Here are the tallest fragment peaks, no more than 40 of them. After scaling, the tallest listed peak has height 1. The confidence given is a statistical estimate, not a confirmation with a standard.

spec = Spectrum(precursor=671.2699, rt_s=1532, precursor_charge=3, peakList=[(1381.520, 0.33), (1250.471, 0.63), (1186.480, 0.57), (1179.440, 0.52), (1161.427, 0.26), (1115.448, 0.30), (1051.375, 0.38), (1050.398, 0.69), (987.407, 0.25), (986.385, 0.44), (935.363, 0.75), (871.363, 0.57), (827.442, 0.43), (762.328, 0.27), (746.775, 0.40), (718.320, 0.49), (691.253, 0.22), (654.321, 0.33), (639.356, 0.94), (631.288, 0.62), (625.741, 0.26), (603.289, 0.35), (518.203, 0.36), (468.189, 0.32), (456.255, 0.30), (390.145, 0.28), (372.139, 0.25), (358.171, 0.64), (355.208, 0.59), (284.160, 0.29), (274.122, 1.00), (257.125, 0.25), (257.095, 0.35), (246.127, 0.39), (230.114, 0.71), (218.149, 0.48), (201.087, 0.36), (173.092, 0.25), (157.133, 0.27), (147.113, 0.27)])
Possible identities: {"IC(+57.02)TQQMAEDGC(+57.02)DM(+15.99)THAK": "99%"}
Modified residues: carbamidomethylation on C2, carbamidomethylation on C11 and oxidation on M13
Elemental formula: C77H126N24O31S4
Theoretical neutral mass: 2010.7904 Da
Error: -1.2 ppm
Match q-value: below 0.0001
Measured neutral mass: 2010.788 Da
Stretches of unproven order: I1-C2, T3-Q5, G10-C11
Annotated peaks:
y_1: 147.113
y_2: 218.149
y_3: 355.208
y_4: 456.255
y_5: 603.289
y_6: 718.320
y_8: 935.363
y_8(2+): 468.189
y_9: 1050.398
y_10: 1179.440
y_11: 1250.471
y_11(2+): 625.741
y_12: 1381.520
y_12(2+): 691.253
b_2: 274.122
b_5: 631.288
b_6: 762.328
y_6-CH4SO: 654.321
y_10-H2O: 1161.427
y_11-CH4SO: 1186.480
y_13-NH3(2+): 746.775
a_2: 246.127
internal-AE-CO: 173.092
internal-AE: 201.087
internal-TQ: 230.114
internal-QQ: 257.125
internal-TQQ: 358.171
internal-C(+57.02)TQ: 390.145
internal-C(+57.02)TQQ: 518.203

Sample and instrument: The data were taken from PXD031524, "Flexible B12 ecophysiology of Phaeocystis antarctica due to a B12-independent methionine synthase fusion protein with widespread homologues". The sample is from Phaeocystis antarctica. Protease for the digest: trypsin. Acquisition was done on Q Exactive.